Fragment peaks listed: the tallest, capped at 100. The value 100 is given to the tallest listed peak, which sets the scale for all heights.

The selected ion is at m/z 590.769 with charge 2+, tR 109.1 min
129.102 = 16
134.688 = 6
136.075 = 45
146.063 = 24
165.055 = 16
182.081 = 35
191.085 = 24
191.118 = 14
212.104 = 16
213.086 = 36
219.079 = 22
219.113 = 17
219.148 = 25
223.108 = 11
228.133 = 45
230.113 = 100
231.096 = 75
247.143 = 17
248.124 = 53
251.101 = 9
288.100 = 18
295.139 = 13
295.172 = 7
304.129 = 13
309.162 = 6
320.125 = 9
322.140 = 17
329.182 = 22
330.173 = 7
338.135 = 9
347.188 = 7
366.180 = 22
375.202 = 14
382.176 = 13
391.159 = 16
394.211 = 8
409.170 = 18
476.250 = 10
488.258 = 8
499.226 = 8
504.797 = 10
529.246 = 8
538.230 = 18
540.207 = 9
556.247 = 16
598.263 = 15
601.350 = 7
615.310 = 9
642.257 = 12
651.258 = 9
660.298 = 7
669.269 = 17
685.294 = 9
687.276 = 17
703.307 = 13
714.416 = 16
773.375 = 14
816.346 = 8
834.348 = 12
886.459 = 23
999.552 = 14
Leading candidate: MSSYAFFVQT
Match confidence: confident, 99%
Lower-ranked matches: none
Modifications: none
Molecular formula: C55H77N11O16S
Share of listed intensity explained: 51%
Cleavages seen: 5 of 9
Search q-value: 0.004
Measured neutral mass: 1179.523 Da
Peptide ends: one end was not made by the enzyme
Annotation: 136.08 is immonium Y, 191.09 is a_2, 219.08 is b_2, 230.11 is y_2-H2O, 231.10 is y_2-NH3, 248.12 is y_2, 288.10 is b_3-H2O, 304.13 is int. SYA-H2O, 320.13 is int. SSY-H2O, 322.14 is int. SYA, 329.18 is y_3-H2O, 338.14 is int. SSY, 347.19 is y_3, 366.18 is int. AFF, 375.20 is int. FVQ, 382.18 is int. YAF, 394.21 is int. FFV, 409.17 is int. SSYA, 476.25 is y_4-H2O, 529.25 is int. YAFF, 540.21 is b_5, 669.27 is b_6-H2O, 687.28 is b_6, 816.35 is b_7-H2O, 834.35 is b_7

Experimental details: The sample is from Cricetulus griseus. Conditions of this sample: strain: CHO-K1 (monoclonal antibody producing); material: cells; medium: SFM-II; treatment: temperature shift to 31 °C. Digestion was done with trypsin. MS2 spectra: HCD, acquired on Orbitrap Eclipse.